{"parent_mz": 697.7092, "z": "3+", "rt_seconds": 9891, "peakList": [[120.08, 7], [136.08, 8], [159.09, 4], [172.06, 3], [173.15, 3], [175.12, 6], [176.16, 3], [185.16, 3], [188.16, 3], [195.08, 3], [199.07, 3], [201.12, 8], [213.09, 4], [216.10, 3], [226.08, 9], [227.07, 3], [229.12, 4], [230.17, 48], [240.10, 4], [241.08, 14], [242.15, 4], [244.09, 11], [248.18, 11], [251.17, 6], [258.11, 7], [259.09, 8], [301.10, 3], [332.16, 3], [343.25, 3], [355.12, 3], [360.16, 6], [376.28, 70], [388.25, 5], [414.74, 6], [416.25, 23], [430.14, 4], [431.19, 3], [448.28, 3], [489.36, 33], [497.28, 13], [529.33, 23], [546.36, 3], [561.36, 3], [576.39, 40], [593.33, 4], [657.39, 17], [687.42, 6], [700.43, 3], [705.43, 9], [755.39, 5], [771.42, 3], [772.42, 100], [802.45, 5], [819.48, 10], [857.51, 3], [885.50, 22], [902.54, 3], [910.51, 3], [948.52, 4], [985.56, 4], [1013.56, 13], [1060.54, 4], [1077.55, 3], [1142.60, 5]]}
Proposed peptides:
1. (tmt)-WLQDLQEENESLK(tmt) via the M+1 peak: 90%
Theoretical neutral mass: 2089.1097 Da
Share of listed intensity explained: 78%
Backbone bonds with an ion: 12 of 12
Observed mass: 2090.106 Da (M+1 peak)
Residues whose order the peaks leave open: none
Annotated peaks: 772.42: b4 | 376.28: y1 | 230.17: tag ion | 576.39: y3 | 489.36: y2 | 416.25: b1 | 529.33: b2 | 885.50: b5 | 657.39: b3 | 241.08: internal EE-H2O | 1013.56: b6 | 244.09: internal QD | 819.48: y5 | 705.43: y4 | 201.12: internal SL | 259.09: internal EE | 258.11: internal QE | 687.42: y4-H2O | 802.45: y5-NH3 | 1142.60: b7 | 388.25: a1 | 755.39: b4-NH3 | 1060.54: y7-NH3 | 159.09: imm W | 948.52: y6 | 242.15: internal LQ | 229.12: internal DL | 240.10: internal QE-H2O | 985.56: a6 | 1077.55: y7 | 857.51: a5 | 216.10: internal QD-CO

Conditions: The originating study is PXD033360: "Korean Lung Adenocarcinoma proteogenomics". Sample species: Homo sapiens. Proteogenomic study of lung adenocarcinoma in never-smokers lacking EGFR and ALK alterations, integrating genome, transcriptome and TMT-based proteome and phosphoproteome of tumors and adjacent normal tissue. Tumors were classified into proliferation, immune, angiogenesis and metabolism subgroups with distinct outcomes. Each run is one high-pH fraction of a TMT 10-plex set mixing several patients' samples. Enzyme used for proteolysis: trypsin. The peptide ions were fragmented by HCD; the mass spectrometer was Q Exactive.